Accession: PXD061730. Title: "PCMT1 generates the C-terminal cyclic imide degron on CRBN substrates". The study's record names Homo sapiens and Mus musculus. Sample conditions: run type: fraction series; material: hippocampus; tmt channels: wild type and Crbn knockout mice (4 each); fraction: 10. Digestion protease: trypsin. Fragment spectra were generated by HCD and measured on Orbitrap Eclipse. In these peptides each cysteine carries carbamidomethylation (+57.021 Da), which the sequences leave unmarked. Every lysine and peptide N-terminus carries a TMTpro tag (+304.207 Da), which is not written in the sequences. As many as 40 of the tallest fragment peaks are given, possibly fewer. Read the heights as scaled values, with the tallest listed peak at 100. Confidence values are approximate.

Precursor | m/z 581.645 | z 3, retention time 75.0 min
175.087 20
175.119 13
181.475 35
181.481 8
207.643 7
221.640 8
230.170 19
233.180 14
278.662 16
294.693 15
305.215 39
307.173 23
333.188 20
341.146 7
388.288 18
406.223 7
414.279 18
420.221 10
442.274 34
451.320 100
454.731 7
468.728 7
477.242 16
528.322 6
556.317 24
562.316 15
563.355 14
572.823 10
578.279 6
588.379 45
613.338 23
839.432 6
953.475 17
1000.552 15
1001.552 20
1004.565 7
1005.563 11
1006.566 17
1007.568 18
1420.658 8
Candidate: HNGPENW[Oxidation]HK (strong, 90%)
Modifications: oxidation on W7
Molecular formula: C65[13C]14H117N19[15N]4O21
Theoretical neutral mass: 1741.9145 Da
Peak annotations: 451.320 y(1); 588.379 y(2); 294.693 y(2)^2; 442.274 b(1); 221.640 b(1)^2; 556.317 b(2); 278.662 b(2)^2; 613.338 b(3); 307.173 b(3)^2; 839.432 b(5); 420.221 b(5)^2; 953.475 b(6); 477.242 b(6)^2; 578.279 b(7)^2; 468.728 b(6)-17^2; 414.279 a(1); 528.322 a(2); 341.146 internal PEN; 305.215 tag ion